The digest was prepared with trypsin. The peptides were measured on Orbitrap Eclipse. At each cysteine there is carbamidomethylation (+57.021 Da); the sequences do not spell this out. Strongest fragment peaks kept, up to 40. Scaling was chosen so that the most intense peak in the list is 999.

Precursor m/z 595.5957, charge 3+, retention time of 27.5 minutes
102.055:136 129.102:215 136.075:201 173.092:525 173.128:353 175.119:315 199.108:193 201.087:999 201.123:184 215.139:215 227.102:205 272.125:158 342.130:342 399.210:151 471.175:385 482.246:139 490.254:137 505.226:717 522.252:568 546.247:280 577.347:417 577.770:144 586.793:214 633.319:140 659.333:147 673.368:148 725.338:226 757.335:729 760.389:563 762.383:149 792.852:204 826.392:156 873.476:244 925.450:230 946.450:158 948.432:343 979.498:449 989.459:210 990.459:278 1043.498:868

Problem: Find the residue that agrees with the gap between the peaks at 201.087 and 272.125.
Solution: Peak-to-peak difference 71.038; matches alanine (A), residue mass 71.037.

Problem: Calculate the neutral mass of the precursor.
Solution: Taking the proton mass 1.00728 off the m/z and then multiplying by 3 gives 1783.765 Da.

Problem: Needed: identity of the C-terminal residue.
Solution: The residue is arginine (R).

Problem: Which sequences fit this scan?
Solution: AEAPEDEPGETLM(+15.99)SHR
Chance of being right: 0.99
Could also be: nothing close

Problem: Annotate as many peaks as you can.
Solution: {"y1+": 175.119, "y3+": 399.210, "y4+": 546.247, "y5+": 659.333, "y6+": 760.389, "y8+": 946.450, "y9+": 1043.498, "y9++": 522.252, "y13++": 757.335, "y13+++": 505.226, "y14++": 792.852, "b2+": 201.087, "b3+": 272.125, "y4-CH4SO+": 482.246, "y9-CH4SO+": 979.498, "y9-CH4SO++": 490.254, "y10-H2O++": 577.770, "y13-CH4SO++": 725.338, "a2+": 173.092, "internal-PE-CO": 199.108, "internal-TL": 215.139, "internal-PE": 227.102, "internal-PED": 342.130, "internal-PEDE": 471.175, "imm. E": 102.055}